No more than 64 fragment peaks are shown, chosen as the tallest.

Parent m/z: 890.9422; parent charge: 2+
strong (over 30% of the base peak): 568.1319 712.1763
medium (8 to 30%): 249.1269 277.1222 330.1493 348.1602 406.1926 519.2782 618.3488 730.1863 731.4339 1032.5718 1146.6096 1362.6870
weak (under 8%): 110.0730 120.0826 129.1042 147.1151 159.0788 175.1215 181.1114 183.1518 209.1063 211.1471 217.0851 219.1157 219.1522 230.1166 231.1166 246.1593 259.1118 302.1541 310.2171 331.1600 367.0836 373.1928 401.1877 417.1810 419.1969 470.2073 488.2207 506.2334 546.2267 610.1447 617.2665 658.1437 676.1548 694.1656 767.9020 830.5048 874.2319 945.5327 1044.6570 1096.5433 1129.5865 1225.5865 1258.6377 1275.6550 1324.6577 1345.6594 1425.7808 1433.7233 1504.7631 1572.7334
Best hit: EFAASENSDVIVIC(cam)AR
Match confidence: 0.99
Mods: carbamidomethylation on C14
Elemental formula: C75H121N21O27S
Mass error: +13.3 ppm
Bond coverage: 14 of 15
Measured neutral mass: 1779.870 Da
Order not shown by the fragments: E1-F2
Peak labels: immonium F (120.0826), internal-AS (159.0788), y1 (175.1215), internal-SE (217.0851), internal-FA (219.1157), internal-AAS (230.1166), y2 (246.1593), a2 (249.1269), b2-H2O (259.1118), b2 (277.1222), b3-H2O (330.1493), b3 (348.1602), internal-VIC(cam) (373.1928), b4-H2O (401.1877), y3 (406.1926), b4 (419.1969), b5-H2O (488.2207), b5 (506.2334), y4 (519.2782), b6-H2O (617.2665), y5 (618.3488), y6 (731.4339), y7 (830.5048), y8 (945.5327), y9 (1032.5718), y10-NH3 (1129.5865), y10 (1146.6096), y11-NH3 (1258.6377), y11 (1275.6550), y12-NH3 (1345.6594), y12 (1362.6870), y13 (1433.7233), y14 (1504.7631)

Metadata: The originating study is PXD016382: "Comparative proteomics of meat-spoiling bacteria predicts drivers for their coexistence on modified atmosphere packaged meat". Conditions of this sample: material: bacterial cells; medium: meat simulation medium; time: exponential growth phase. The digestion used trypsin. Acquisition: HCD on Q Exactive HF-X.